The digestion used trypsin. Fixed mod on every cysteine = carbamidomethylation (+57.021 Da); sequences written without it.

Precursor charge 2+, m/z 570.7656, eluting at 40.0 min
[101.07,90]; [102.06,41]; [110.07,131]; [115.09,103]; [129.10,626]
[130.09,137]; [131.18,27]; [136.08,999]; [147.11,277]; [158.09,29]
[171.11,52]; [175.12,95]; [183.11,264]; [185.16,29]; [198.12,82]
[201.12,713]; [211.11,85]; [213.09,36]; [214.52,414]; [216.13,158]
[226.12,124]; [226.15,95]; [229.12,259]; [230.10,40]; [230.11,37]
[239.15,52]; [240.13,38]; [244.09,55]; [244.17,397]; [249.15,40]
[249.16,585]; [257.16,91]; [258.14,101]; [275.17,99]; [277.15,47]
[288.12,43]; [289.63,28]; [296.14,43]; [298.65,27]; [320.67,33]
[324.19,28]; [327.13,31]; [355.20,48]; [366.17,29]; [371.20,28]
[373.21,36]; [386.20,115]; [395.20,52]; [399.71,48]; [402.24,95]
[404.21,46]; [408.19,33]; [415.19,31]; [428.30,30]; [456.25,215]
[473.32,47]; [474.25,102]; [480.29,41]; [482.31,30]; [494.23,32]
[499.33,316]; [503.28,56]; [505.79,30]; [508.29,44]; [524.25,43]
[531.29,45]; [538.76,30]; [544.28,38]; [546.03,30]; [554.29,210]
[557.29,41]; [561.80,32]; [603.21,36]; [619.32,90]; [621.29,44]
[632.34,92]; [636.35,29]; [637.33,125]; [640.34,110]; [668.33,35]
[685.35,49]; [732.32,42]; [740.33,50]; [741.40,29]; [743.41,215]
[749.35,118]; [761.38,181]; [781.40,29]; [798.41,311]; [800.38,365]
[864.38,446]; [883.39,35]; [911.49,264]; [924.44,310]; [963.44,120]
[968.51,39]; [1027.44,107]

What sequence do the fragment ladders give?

The precursor ion at m/z 570.7656 carries charge 2+, so its neutral mass is 1139.517 Da.

y ions in order from the C-terminus, measured from water plus a proton (19.018):
y1 147.11: +128.09 = K
y2 244.17: +97.06 = P
y3 373.21: +129.04 = E
y4 474.25: +101.04 = T
y5 621.29: +147.04 = M(+15.99)
y6 749.35: +128.06 = Q
y7 864.38: +115.03 = D
y8 1027.44: +163.06 = Y
From the final y ion to the whole peptide (MH+): 113.08 = L/I

The match is the peptide LYDQM[+15.9949]TEPK. Its calculated mass is 1139.517 Da. These steps cannot tell L from I.

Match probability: 0.99
What each peak is:
101.07: imm(Q)
102.06: imm(E)
129.10: y1-H2O
130.09: y1-NH3
136.08: imm(Y)
147.11: y1
226.15: y2-H2O
229.12: y4-NH3^2
244.17: y2
249.16: a2
277.15: b2
355.20: y3-H2O
366.17: y6-H2O^2
373.21: y3
456.25: y4-H2O
474.25: y4
557.29: y5-CH4SO
621.29: y5
685.35: y6-CH4SO
732.32: y6-NH3
749.35: y6
800.38: y7-CH4SO
864.38: y7
963.44: y8-CH4SO
1027.44: y8